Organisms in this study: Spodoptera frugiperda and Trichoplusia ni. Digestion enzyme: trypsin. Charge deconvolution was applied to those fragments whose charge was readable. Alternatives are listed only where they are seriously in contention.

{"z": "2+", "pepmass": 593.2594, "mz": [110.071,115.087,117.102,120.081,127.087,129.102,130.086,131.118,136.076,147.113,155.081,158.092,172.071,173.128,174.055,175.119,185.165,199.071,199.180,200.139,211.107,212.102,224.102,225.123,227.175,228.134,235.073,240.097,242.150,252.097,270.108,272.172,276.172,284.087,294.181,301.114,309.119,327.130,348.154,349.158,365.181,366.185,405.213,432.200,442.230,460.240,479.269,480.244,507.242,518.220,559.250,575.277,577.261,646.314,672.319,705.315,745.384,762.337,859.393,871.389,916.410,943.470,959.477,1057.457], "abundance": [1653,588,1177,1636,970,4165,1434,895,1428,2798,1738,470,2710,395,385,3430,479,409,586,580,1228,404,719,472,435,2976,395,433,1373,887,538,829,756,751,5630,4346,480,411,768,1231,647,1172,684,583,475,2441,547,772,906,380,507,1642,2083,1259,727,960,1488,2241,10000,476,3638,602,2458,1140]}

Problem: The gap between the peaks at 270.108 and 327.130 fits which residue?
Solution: Here the gap is 57.022, a match for glycine (G) with its residue mass of 57.021.

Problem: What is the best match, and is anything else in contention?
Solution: DGPGPGIC(cam)C(cam)PR, 99%

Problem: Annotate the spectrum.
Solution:
  175.12 y1
  272.17 y2
  432.20 y3
  705.32 y5
  762.34 y6
  859.39 y7
  916.41 y8
  270.11 b3
  327.13 b4
  158.09 y1-NH3
  252.10 b3-H2O
  309.12 b4-H2O
  212.10 int(GPG)

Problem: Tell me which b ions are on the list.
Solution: b3 and b4.